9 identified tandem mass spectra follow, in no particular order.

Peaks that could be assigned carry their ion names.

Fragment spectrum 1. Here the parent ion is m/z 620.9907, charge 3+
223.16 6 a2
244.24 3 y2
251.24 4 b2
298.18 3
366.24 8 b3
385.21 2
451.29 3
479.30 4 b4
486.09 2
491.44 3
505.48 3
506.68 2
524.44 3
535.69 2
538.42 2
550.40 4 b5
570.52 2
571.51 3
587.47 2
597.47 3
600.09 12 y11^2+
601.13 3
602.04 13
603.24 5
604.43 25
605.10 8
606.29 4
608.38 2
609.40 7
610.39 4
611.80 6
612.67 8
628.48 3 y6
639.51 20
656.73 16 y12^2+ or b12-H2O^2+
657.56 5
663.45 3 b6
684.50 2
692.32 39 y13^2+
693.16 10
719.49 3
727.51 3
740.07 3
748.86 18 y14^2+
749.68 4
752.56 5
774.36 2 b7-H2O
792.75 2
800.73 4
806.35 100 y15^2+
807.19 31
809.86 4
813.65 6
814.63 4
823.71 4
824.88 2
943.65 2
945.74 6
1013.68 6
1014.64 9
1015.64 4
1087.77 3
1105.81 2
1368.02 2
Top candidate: SYDIALEVTIKPDGDPK
Reliability: almost certain
Molecular formula: C83H133N19O29; Share of listed intensity explained: 45%; Order taken from the database: S1-Y2, E7-K11, P12-D15, P16-K17

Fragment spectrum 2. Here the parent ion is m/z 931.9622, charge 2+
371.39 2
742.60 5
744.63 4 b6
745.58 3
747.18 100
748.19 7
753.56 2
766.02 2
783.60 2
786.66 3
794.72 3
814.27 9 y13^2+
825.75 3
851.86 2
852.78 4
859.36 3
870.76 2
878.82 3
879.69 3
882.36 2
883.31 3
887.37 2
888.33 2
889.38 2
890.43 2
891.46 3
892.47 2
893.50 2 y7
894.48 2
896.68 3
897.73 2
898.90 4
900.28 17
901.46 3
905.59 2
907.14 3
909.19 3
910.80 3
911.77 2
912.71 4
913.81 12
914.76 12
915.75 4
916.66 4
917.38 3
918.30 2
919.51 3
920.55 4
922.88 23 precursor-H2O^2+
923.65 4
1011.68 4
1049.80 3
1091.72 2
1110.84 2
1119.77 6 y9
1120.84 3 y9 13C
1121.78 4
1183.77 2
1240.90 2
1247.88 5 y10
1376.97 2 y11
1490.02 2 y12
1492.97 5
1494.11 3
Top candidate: VHHLEQPENWAFVEK
Reliability: highly likely
Molecular formula: C86H123N23O24; Share of listed intensity explained: 16%; Order taken from the database: V1-H2, P7-E8, N9-K15

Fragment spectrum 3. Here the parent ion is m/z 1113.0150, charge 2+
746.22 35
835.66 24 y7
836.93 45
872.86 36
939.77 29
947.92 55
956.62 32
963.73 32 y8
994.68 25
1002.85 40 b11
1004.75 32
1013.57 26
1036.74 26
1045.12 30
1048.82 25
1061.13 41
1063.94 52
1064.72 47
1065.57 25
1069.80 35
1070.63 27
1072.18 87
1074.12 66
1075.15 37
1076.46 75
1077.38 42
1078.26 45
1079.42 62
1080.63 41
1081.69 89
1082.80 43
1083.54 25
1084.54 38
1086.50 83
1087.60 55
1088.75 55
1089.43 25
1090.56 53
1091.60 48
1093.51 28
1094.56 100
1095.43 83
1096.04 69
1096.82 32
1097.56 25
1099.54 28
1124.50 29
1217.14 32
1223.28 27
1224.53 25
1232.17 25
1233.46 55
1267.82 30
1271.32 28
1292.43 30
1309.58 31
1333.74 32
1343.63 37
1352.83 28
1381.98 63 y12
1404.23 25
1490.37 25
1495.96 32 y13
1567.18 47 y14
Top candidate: AEINSGSANGTM(ox)IQNM(ox)IQEGK
Reliability: highly likely
Molecular formula: C88H149N27O36S2; Share of listed intensity explained: 9%; Order taken from the database: A1-S7, G10-T11, M12-I13, N15-K21

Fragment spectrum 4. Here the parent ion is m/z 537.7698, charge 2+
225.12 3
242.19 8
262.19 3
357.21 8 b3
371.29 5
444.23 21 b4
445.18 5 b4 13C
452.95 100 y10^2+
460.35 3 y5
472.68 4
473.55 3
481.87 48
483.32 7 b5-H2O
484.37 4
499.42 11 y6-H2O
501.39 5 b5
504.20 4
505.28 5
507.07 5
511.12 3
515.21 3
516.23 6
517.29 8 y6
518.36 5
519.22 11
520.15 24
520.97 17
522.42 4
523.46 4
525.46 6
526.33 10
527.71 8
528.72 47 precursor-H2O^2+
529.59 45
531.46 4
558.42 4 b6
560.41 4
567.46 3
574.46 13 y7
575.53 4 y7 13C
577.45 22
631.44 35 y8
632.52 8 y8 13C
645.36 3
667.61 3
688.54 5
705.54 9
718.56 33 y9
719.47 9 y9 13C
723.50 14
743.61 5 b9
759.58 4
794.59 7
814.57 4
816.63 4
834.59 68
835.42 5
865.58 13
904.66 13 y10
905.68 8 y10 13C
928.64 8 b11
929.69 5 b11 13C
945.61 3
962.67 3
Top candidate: GIWSGGGGAGQK
Reliability: almost certain
Molecular formula: C46H71N15O15; Share of listed intensity explained: 46%; Order taken from the database: G1-I2, G8-A9, G10-Q11

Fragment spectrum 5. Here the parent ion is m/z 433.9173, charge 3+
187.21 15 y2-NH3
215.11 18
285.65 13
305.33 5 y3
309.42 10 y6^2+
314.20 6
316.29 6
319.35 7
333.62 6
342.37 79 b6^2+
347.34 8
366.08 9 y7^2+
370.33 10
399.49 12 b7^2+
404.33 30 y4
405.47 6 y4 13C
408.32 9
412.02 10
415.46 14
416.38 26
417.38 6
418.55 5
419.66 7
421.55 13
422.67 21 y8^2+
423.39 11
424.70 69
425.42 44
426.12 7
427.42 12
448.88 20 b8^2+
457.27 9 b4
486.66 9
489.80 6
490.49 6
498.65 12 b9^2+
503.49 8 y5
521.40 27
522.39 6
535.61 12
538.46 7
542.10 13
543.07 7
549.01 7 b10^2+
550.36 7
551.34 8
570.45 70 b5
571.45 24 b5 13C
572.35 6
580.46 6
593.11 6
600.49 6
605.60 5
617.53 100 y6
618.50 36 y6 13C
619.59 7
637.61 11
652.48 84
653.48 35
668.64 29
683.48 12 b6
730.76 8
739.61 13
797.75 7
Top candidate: RGENLLNVVTGK
Reliability: almost certain
Molecular formula: C55H98N18O18; Share of listed intensity explained: 43%; Order taken from the database: R1-N4, G11-K12

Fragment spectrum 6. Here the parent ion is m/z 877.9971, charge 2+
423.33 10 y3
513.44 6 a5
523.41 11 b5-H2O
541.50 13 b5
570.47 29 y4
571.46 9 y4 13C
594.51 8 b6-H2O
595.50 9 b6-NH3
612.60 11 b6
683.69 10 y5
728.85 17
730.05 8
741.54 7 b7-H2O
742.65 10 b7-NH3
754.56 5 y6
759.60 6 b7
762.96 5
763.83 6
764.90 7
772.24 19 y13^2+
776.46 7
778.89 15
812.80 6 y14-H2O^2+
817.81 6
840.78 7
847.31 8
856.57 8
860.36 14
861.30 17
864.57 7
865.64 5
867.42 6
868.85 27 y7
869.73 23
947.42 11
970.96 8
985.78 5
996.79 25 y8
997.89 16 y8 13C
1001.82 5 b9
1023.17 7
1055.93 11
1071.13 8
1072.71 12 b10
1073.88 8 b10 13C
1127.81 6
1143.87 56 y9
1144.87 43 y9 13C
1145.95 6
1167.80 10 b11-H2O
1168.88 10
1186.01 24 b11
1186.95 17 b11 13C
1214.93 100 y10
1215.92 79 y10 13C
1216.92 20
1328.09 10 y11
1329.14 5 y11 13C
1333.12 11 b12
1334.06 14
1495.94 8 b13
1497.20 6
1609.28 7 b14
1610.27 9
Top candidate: IVNTLAFQNAIFYLK
Reliability: almost certain
Molecular formula: C85H131N19O21; Share of listed intensity explained: 69%; Order taken from the database: I1-V2, N3-T4

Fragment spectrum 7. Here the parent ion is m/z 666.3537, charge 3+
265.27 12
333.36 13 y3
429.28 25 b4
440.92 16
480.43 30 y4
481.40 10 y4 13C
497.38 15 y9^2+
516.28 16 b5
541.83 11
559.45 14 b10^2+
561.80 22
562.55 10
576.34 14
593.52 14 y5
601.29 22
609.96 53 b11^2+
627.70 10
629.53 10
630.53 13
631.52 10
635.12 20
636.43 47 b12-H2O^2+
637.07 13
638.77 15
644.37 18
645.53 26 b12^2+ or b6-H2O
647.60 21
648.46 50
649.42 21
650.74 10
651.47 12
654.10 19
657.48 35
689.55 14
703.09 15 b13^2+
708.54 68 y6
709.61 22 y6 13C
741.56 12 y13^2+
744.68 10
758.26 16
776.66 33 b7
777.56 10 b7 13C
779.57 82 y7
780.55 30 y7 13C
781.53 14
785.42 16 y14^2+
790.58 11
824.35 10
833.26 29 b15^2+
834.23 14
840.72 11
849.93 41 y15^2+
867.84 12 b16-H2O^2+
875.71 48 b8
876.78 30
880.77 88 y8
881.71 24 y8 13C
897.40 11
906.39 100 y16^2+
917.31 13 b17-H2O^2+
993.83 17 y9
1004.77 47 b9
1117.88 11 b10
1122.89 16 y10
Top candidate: GELESFLVEITADIFSVK
Reliability: almost certain
Molecular formula: C92H145N19O30; Share of listed intensity explained: 66%; Order taken from the database: G1-E2, F6-L7, S16-K18

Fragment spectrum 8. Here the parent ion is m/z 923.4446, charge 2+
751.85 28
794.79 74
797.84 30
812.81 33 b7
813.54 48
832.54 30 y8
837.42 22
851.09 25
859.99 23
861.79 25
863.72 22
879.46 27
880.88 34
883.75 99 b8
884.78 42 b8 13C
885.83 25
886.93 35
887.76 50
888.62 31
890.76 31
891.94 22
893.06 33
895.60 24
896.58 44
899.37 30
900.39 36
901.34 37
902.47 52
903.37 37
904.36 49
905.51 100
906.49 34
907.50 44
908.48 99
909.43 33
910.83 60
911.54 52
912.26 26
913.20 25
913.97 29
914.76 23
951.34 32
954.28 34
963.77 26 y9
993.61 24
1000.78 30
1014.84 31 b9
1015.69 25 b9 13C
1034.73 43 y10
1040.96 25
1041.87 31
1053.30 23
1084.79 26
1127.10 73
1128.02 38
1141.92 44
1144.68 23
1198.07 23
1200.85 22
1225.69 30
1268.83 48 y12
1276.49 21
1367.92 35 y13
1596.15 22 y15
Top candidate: IHEVVSFAMGDDGAELR
Reliability: highly likely
Molecular formula: C79H124N22O27S; Share of listed intensity explained: 18%; Order taken from the database: I1-H2, E3-V4, S6-F7, G10-R17

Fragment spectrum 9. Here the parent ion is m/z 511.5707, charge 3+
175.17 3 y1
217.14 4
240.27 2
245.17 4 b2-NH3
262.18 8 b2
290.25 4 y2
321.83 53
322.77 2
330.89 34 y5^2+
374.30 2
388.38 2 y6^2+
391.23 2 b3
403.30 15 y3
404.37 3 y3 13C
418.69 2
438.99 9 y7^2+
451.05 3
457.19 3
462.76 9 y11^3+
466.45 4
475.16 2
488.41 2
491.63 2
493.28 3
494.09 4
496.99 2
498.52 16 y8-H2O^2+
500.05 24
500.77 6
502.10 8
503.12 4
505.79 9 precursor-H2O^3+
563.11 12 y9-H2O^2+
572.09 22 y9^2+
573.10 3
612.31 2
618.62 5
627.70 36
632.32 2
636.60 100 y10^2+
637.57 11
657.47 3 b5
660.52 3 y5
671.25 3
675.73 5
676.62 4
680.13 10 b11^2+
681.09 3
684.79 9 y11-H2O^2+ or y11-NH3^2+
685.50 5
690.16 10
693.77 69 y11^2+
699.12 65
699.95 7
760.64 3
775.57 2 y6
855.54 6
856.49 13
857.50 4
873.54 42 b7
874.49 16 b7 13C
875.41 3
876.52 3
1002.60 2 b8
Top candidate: FNEEHTDEKLDR
Reliability: almost certain
Molecular formula: C64H97N19O25; Share of listed intensity explained: 56%; Protein's organism: Selaginella moellendorffii; Order taken from the database: E4-H5

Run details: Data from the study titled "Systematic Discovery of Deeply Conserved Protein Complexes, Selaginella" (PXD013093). The sample material stems from Selaginella moellendorffii. Proteins were digested with trypsin. Note that the instrument was Orbitrap Fusion Lumos. Fragment masses are of low resolution, good to about 0.5 m/z.